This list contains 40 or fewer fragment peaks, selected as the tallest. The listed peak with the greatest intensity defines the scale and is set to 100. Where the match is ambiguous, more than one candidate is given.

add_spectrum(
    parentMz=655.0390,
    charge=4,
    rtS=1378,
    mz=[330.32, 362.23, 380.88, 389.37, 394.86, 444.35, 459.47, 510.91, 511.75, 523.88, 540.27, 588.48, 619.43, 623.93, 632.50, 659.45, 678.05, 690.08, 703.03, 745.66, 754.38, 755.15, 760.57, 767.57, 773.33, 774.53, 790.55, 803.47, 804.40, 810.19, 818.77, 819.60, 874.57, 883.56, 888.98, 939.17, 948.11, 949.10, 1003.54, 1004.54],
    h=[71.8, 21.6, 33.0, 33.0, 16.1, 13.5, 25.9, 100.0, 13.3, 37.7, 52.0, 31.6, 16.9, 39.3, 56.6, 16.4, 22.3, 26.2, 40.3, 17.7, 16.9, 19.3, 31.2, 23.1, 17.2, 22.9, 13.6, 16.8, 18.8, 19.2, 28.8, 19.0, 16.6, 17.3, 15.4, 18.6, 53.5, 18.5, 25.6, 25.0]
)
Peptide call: (+304.21)-RM(+15.99)DEEEEDNEGGEW(+31.99)ERVR
Confidence: 35%
Other contenders: n/a
Neutral mass: 2616.127 Da
Explained peaks: b3^2 (362.23), y5^2 (389.37), y8^2 (510.91), y10^2 or y15^3 (632.50), b8^2 (678.05), y11^2 (690.08), y12^2 (754.38), b10-18^2 (790.55), y13^2 or b11-18^2 (818.77), y14^2 (883.56), y15^2 (948.11), y8-17 (1003.54)

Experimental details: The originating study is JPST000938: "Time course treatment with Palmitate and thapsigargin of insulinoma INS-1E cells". This one is from Rattus rattus. Experimental condition: material: INS-1E insulinoma cells; strain: INS-1E. Proteolytic enzyme: trypsin. The measurements used LTQ Orbitrap Velos as the mass spectrometer and CID for fragmentation. Fragment masses are of low resolution, good to about 0.5 m/z.